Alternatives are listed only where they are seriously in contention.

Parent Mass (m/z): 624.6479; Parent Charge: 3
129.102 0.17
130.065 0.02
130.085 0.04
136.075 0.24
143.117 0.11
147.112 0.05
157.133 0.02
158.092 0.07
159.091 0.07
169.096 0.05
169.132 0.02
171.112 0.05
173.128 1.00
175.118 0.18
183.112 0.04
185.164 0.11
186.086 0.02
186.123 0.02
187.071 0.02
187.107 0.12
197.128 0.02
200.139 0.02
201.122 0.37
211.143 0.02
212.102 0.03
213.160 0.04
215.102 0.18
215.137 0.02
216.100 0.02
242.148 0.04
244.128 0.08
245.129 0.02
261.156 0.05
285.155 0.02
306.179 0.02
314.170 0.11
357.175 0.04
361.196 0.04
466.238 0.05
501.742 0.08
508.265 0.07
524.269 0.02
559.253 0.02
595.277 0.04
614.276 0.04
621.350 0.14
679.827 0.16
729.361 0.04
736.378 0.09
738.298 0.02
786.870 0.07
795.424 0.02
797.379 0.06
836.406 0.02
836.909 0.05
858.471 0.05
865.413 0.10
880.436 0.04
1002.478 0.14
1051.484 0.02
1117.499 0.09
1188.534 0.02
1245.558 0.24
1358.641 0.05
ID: SIVDVIGADHEDIFWR
Confidence: 99%
Mods: none | Monoisotopic mass: 1870.9214 Da | Precursor mass error: +0.3 ppm | Bonds covered: 14 of 15 | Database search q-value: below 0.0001 | Protein: Dihydroorotate dehydrogenase (quinone), mitochondrial (PTTT1_LOCUS23700, A0A8J9TME6) | Precursor neutral mass: 1870.922 Da
Peak labels: 173.128 (a2); 201.122 (b2); 1245.558 (y10); 215.102 (int(VD)); 175.118 (y1); 679.827 (y11^2); 621.350 (y4); 1002.478 (y7); 187.107 (int(VD-28)); 143.117 (int(IG-28)); 185.164 (int(IV-28)); 314.170 (int(VDV)); 865.413 (y6); 1117.499 (y8); 736.378 (y5); 501.742 (y7^2); 159.091 (imm. W); 508.265 (y3); 786.870 (y13^2); 158.092 (y1-17); 1358.641 (y11); 171.112 (int(IG)); 261.156 (int(IF)); 357.175 (int(IGAD)); 361.196 (y2); 213.160 (int(IV)); 614.276 (y10-18^2); 242.148 (int(IGA)); 729.361 (y12^2); 183.112 (b2-18); 836.406 (y14^2); 1188.534 (y9); 559.253 (y8^2); 187.071 (int(AD))

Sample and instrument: The analysed material came from Phaeodactylum tricornutum. Sample details: material: cells. The peptides come from proteins digested with trypsin. Instrument of acquisition: Q Exactive Plus.